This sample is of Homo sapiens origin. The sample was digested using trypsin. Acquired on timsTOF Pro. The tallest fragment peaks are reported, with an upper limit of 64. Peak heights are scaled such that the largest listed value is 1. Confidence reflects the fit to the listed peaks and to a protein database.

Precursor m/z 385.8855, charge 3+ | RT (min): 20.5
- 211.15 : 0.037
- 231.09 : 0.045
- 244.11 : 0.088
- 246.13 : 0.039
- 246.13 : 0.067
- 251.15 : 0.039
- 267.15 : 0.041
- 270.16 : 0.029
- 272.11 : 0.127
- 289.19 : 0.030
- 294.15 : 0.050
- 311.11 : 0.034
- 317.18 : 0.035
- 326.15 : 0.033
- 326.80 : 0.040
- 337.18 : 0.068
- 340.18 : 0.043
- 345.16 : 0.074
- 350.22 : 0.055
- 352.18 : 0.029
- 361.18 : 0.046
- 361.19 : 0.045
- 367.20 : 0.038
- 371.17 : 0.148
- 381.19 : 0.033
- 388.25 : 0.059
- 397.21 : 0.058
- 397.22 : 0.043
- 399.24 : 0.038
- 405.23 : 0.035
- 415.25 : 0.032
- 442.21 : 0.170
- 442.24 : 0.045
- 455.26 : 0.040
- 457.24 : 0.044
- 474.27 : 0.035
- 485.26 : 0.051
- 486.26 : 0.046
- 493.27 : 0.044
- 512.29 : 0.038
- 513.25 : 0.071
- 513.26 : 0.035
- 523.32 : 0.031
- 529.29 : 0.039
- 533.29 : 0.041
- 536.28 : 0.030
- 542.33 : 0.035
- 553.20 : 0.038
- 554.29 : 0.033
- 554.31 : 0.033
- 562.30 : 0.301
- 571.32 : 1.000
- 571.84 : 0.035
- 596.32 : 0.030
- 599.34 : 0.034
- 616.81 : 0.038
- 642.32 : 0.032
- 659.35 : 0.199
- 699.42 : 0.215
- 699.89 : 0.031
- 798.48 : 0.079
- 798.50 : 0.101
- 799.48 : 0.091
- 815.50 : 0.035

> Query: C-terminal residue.
Arginine, i.e. R.

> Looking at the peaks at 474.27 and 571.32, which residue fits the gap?
The observed gap, 97.05, agrees with the residue mass of proline (P), 97.05.

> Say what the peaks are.
y3	361.19
y4	474.27
y5	571.32
y6	699.42
y6(2+)	350.22
y7	798.48
y4-17	457.24
y5-17	554.29
y8-18(2+)	455.26
int(EEVK)	486.26

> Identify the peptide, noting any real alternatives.
VEEVKPLEGR
Certainty: very strong, 99%

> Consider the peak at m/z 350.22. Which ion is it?
m/z 350.22 is assigned as y6(2+), that is, the last 6 residues (KPLEGR), charge 2+.

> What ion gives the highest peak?
m/z 571.32 is assigned as y5, that is, the last 5 residues (PLEGR), charge 1+.

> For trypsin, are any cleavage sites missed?
Zero.

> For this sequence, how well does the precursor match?
The calculated value is m/z 385.8838, and the resulting error is +4.4 ppm.